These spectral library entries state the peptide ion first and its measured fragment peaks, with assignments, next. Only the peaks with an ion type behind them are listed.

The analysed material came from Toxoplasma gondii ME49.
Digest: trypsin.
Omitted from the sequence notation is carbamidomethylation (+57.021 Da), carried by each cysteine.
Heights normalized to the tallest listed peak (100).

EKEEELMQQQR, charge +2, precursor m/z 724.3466
240.134 100 b_2-H2O
258.145 50 b_2
303.177 37 y_2
369.177 43 b_3-H2O
387.186 30 b_3
431.236 33 y_3
498.220 22 b_4-H2O
541.286 19 y_4-H2O
559.294 33 y_4
627.262 28 b_5-H2O
690.336 91 y_5
715.339 50 prec-H2O++
803.420 34 y_6
932.461 48 y_7
1061.504 42 y_8
1190.550 27 y_9
Estimated confidence: 0.99

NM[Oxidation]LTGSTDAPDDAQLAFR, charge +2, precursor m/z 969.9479
175.119 17 y_1
198.087 6 b_2-CH4SO
245.059 13 b_2-NH3
262.086 100 b_2
311.172 10 b_3-CH4SO
322.187 9 y_2
375.170 31 b_3
393.225 13 y_3
458.206 7 b_4-H2O
476.218 23 b_4
705.404 17 y_6
820.431 11 y_7
935.459 6 y_8
1032.511 48 y_9
1033.516 56 y_9 iso1
1103.546 19 y_10
1218.575 12 y_11
1319.623 19 y_12
1320.626 26 y_12 iso1
1463.681 12 y_14
1564.724 17 y_15
Estimated confidence: 0.99

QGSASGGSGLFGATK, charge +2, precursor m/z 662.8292
147.113 8 y_1
186.090 12 b_2
248.160 7 y_2
273.119 7 b_3
319.198 6 y_3
326.142 7 b_4-H2O
327.129 8 b_4-NH3
376.219 11 y_4
523.286 19 y_5
528.200 7 b_7-NH3
590.288 6 y_14-NH3++
653.821 100 prec-H2O++
780.426 11 y_8
784.354 24 b_10-H2O
837.443 17 y_9
894.468 37 y_10
981.501 30 y_11
1052.537 12 y_12
1139.564 19 y_13
1196.583 7 y_14
Estimated confidence: 0.99

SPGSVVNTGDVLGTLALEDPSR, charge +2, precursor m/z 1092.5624
157.097 10 a_2
175.119 9 y_1
224.103 7 b_3-H2O
242.112 12 b_3
311.137 14 b_4-H2O
329.145 25 b_4
359.204 100 y_3
400.217 16 a_5
410.203 51 b_5-H2O
428.214 43 b_5
440.249 9 int PGSVV
474.231 38 y_4
499.287 14 a_6
509.272 29 b_6-H2O
527.282 47 b_6
603.274 24 y_5
623.315 7 b_7-H2O
624.301 9 b_7-NH3
641.325 17 b_7
716.358 30 y_6
724.362 9 b_8-H2O
725.349 14 b_8-NH3
742.375 12 b_8
781.383 6 b_9-H2O
787.391 37 y_7
900.478 18 y_8
995.479 8 b_11-H2O
996.466 11 b_11-NH3
1001.526 11 y_9
1013.487 17 b_11
1040.543 7 y_10-H2O
1058.546 62 y_10
1059.553 62 y_10 iso1
1126.573 17 b_12
1171.630 48 y_11
1172.636 52 y_11 iso1
1270.703 22 y_12
1271.704 27 y_12 iso1
1385.729 8 y_13
1442.749 36 y_14
1543.798 16 y_15
1657.839 35 y_16
Estimated confidence: 0.99